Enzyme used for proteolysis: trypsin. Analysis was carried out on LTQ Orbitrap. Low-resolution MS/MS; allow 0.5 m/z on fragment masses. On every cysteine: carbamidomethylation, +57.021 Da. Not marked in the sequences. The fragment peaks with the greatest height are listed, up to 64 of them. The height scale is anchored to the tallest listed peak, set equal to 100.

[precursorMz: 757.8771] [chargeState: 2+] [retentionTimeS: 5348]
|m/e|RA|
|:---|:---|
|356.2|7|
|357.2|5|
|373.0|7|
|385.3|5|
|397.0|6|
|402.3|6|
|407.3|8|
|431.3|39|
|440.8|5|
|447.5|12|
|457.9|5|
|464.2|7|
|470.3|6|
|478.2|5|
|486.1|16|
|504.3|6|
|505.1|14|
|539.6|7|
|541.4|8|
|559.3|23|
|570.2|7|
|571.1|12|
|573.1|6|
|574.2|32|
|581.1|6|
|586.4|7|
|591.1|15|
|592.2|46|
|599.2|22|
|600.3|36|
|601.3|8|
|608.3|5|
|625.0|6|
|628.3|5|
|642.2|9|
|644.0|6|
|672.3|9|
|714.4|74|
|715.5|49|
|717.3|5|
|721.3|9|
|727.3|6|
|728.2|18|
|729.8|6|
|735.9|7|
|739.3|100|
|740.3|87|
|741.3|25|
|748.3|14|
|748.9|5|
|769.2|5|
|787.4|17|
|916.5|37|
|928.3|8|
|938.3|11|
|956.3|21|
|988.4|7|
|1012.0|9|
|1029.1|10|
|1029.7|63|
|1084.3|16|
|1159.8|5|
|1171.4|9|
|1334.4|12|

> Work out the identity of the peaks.
431.3 → y(3)+ +SYR(+6.02)
559.3 → y(4)+ +Q
672.3 → y(5)+ +L
787.4 → y(6)+ +D
916.5 → y(7)+ +E
1029.7 → y(8)+ +L
600.3 → y(10)++ +GI
373.0 → b(4)+
486.1 → b(5)+ +I
599.2 → b(6)+ +L
728.2 → b(7)+ +E
956.3 → b(9)+ +DL
1084.3 → b(10)+ +Q
1171.4 → b(11)+ +S
1334.4 → b(12)+ +Y
769.2 → y(6)-H2O+
581.1 → b(6)-H2O+
938.3 → b(9)-H2O+
928.3 → a(9)+
748.9 → precursor-H2O++

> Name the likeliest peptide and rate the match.
DAEGILEDLQSYR(+6.02) - secure

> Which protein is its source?
CYFIP-related Rac1 interactor B (Cyrib, Q921M7), residues 45 to 57.

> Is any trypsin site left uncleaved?
Count: 0.

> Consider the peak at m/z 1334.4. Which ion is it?
m/z 1334.4, ion b(12)+, the first 12 residues (DAEGILEDLQSY), charge 1+.